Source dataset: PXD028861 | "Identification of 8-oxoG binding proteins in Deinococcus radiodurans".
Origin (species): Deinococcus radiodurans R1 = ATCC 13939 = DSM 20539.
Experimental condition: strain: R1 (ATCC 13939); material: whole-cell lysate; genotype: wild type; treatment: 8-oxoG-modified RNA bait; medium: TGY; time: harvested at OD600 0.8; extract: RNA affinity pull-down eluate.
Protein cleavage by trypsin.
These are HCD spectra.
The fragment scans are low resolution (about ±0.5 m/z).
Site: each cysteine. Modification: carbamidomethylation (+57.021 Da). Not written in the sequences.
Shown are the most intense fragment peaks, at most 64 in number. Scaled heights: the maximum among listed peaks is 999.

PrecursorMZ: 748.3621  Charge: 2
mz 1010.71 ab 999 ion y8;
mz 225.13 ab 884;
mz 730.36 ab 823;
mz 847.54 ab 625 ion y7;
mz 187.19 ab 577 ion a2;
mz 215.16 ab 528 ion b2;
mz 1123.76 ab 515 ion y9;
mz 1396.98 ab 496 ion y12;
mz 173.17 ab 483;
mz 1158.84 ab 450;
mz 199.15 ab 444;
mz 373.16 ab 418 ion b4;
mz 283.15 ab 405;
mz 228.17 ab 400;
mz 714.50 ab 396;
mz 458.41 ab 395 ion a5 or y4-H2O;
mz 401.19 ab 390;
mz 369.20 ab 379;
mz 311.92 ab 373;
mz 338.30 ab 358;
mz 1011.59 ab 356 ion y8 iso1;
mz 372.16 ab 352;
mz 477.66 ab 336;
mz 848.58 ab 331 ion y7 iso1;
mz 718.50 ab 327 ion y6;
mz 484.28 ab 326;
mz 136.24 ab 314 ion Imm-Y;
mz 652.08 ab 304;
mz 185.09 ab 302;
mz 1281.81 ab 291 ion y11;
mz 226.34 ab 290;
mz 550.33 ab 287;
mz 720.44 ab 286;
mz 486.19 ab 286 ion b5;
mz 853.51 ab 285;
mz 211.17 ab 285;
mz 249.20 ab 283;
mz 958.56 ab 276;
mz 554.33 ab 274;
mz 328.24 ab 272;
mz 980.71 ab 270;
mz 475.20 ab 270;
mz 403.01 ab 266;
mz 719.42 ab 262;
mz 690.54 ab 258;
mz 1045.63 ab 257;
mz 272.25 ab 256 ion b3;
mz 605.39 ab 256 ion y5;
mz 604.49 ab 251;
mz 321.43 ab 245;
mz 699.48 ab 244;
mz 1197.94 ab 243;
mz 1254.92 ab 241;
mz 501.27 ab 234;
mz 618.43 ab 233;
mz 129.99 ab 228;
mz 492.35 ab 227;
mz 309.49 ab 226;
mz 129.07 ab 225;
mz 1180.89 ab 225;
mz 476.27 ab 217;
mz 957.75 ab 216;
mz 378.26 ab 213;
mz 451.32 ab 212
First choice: VDGTLYELEEAEK [99%]
Mods: none
Elemental formula: C65H102N14O26
Calculated monoisotopic mass: 1494.7090 Da
Backbone bonds with an ion: 8 of 12
Protein match: UvrABC system protein A (uvrA, Q46577)
Residues the ladder does not order: E9-K13